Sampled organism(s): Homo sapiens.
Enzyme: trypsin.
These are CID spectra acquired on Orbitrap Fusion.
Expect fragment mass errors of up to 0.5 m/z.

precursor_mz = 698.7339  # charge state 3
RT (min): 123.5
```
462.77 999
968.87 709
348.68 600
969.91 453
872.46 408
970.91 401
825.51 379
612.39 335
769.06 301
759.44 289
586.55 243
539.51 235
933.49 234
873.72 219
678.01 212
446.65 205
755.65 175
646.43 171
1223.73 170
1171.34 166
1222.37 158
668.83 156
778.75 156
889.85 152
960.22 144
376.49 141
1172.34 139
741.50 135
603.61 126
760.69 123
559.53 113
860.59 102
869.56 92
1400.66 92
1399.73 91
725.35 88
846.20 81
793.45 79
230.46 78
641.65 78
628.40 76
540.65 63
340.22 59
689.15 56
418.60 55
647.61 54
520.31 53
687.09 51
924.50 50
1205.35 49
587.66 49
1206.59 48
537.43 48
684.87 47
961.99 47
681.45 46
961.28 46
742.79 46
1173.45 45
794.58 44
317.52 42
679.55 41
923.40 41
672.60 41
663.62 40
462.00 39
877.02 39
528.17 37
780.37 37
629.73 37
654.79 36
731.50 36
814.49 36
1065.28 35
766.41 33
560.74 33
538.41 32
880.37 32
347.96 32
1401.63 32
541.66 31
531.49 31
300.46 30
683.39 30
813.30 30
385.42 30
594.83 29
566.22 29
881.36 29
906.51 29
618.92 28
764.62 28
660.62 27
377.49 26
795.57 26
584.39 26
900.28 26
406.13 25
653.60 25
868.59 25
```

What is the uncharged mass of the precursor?
2093.180 Da; that is (m/z − 1.00728) times 3.

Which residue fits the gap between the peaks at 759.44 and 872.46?
It works out to 113.02, which fits leucine or isoleucine (L/I) (residue mass 113.08).

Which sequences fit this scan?
[TMT6plex]-SEISLLPSDIDRYK[TMT6plex]
Confidence: 0.99

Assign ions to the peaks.
376.49 -> y1 | 539.51 -> y2 | 348.68 -> y3++ | 462.77 -> y5++ | 668.83 -> y9++ | 725.35 -> y10++ | 889.85 -> y13++ | 559.53 -> b3 | 646.43 -> b4 | 759.44 -> b5 | 872.46 -> b6 | 586.55 -> b9++ | 1399.73 -> b11 | 778.75 -> b12++ | 628.40 -> b4-H2O | 741.50 -> b5-H2O | 377.49 -> y1 iso1 | 540.65 -> y2 iso1 | 647.61 -> b4 iso1 | 1400.66 -> b11 iso1

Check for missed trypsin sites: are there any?
Missed sites: 1, after R12.

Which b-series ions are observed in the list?
b3, b4, b5, b6, b9, b11 and b12.